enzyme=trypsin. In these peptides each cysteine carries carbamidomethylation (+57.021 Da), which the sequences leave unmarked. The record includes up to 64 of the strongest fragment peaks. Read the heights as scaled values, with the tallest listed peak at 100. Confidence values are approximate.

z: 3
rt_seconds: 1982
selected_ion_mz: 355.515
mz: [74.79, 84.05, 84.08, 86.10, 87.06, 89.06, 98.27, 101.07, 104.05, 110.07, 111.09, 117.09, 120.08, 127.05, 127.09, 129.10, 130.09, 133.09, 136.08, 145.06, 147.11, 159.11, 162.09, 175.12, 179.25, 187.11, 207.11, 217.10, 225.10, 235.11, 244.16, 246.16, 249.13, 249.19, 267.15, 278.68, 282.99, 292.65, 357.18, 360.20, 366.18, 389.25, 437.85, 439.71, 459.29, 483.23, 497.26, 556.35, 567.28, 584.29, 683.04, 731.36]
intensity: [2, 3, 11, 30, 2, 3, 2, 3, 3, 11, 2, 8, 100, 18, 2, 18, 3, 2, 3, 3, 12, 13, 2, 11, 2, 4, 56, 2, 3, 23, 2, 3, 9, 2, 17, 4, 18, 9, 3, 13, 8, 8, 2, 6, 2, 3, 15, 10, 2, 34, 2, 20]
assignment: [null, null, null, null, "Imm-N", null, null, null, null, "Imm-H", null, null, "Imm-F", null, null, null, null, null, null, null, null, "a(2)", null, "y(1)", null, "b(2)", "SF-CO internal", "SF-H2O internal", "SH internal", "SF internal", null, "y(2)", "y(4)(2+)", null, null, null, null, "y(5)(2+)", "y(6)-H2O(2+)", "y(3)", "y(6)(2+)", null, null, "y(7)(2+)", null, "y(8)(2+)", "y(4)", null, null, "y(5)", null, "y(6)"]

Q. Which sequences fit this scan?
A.
1. VSFFSHNAR	99%

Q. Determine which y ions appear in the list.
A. y1, y2, y3, y4, y5, y6, y7 and y8.

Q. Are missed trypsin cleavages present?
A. Count: 0.

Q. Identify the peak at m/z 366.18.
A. m/z 366.18 is due to y(6)(2+), that is, the last 6 residues (FSHNAR), charge 2+.